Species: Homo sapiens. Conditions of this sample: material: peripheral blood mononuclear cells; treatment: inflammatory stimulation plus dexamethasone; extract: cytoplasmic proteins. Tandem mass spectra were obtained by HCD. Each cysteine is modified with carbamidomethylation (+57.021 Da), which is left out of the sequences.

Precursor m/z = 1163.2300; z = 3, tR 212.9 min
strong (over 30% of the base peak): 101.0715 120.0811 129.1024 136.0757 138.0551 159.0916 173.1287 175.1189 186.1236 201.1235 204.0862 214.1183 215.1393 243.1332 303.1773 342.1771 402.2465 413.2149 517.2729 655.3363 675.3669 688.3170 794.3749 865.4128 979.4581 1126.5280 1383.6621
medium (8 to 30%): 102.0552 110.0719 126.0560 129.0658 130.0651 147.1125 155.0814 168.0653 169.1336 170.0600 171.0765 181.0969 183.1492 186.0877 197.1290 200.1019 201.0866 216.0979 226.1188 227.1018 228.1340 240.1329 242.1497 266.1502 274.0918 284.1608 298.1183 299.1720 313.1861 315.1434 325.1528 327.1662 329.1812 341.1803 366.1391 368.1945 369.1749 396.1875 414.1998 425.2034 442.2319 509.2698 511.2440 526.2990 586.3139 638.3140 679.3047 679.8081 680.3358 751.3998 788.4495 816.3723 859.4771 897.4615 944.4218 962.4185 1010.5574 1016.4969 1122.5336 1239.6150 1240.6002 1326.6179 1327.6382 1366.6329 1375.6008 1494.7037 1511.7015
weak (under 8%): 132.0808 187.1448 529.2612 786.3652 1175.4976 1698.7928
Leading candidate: TVSGSPTEKETEEITSLWQGSLFNANYDVQR as its M+1 isotope - very likely
Molecular formula: C151H232N40O55 | Source protein: LRP chaperone MESD (MESD, Q14696) | Protein positions: 119-149 | Protein's organism: Homo sapiens | Precursor neutral mass: 3486.668 Da (M+1 peak)
Fragment assignments: 101.07 imm Q, 102.06 imm E, 120.08 imm F, 136.08 imm Y, 159.09 imm W, 173.13 a2+, 175.12 y1+, 186.09 int QG, 187.14 int IT-CO, 197.13 int IT-H2O, 201.12 b2+, 215.14 int IT, 228.13 int VQ, 243.13 int EI, 303.18 y2+, 315.14 int WQ, 327.17 b4-H2O+, 402.25 y3+, 414.20 b5-H2O+, 511.24 b6-H2O+, 517.27 y4+, 529.26 b6+, 679.30 b13-H2O++, 679.81 b13-NH3++, 680.34 y5+, 688.32 b13++, 786.37 b15-H2O++, 794.37 y6+, 865.41 y7+, 979.46 y8+, 1016.50 b10+, 1126.53 y9+, 1239.62 y10+, 1366.63 y12-NH3+, 1383.66 y12+, 1494.70 y13-NH3+